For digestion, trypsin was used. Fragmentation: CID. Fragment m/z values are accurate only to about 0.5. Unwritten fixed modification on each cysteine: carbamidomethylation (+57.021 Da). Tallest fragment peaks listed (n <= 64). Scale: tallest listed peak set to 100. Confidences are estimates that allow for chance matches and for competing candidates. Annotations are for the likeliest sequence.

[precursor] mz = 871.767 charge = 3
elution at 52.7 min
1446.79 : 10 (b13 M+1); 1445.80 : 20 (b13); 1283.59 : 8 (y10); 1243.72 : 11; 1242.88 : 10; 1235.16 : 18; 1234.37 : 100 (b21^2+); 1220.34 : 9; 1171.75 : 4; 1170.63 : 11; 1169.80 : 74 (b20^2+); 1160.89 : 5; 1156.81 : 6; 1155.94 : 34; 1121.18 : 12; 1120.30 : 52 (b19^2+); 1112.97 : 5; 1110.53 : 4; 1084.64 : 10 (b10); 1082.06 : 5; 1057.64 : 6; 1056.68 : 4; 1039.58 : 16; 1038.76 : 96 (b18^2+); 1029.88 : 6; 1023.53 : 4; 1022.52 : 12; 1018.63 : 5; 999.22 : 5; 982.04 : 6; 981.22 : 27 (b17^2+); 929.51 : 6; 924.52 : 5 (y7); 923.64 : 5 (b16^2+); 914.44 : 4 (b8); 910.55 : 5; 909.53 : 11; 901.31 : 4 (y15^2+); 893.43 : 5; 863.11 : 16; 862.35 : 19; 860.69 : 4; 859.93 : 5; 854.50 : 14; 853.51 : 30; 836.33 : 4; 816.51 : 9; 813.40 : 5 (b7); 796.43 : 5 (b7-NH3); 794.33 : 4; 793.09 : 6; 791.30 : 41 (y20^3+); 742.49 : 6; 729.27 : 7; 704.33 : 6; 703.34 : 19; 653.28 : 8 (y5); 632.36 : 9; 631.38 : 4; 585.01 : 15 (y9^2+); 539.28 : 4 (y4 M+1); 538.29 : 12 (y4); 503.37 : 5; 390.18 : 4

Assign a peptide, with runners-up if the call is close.
1) LEGEREVTLGFVDLMRDDYVEK (prob. 99%)